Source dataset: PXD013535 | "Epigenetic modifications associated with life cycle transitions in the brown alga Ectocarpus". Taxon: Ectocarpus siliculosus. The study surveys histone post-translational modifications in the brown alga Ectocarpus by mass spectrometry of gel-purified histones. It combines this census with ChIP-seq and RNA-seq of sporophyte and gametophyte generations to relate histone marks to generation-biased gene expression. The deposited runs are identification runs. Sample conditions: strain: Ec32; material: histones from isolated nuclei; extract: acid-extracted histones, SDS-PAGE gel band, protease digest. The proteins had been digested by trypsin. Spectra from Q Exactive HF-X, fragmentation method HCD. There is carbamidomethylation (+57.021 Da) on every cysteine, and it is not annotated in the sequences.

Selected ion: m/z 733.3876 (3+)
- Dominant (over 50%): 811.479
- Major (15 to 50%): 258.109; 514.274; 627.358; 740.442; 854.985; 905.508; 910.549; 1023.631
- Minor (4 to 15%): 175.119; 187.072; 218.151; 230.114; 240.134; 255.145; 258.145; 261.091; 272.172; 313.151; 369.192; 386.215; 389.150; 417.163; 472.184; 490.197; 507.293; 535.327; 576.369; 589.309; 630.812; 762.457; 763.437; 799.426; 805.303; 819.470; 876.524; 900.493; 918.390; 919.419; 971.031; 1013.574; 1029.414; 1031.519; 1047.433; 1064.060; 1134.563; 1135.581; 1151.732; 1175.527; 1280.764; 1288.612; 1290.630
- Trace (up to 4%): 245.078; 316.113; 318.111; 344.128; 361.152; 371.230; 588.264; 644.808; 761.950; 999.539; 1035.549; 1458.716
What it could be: {"AGEMTADEIEKLVAIIQNPR": "almost certain"}
Formula: C94H160N26O32S
Precursor error: -0.1 ppm
Intensity explained: 87%
Protein match: 40S ribosomal protein S18 (Esi_0174_0006, D8LGL2)
Location: 96-115
Annotation: 811.479 (y7), 627.358 (y5), 740.442 (y6), 910.549 (y8), 258.109 (b3), 514.274 (y4), 905.508 (y16^2), 1023.631 (y9), 854.985 (y15^2), 971.031 (y17^2), 386.215 (y3), 1047.433 (b10), 1288.612 (b12), 272.172 (y2), 1280.764 (y11), 187.072 (internal GE), 1151.732 (y10), 240.134 (internal EK-18), 819.470 (y14^2), 918.390 (b9), 1175.527 (b11), 255.145 (y2-17), 258.145 (internal EK), 230.114 (a3), 1064.060 (y19^2), 389.150 (b4), 805.303 (b8), 261.091 (internal EM), 417.163 (internal TADE), 369.192 (y3-17), 175.119 (y1), 472.184 (b5-18), 762.457 (y13^2 isotope), 490.197 (b5), 576.369 (y10^2), 1029.414 (b10-18), 644.808 (b12^2), 318.111 (internal GEM), 371.230 (internal IEK), 245.078 (internal DE), 316.113 (internal ADE), 761.950 (y13^2), 1035.549 (y18^2), 1458.716 (b14), 588.264 (b11^2), 361.152 (a4)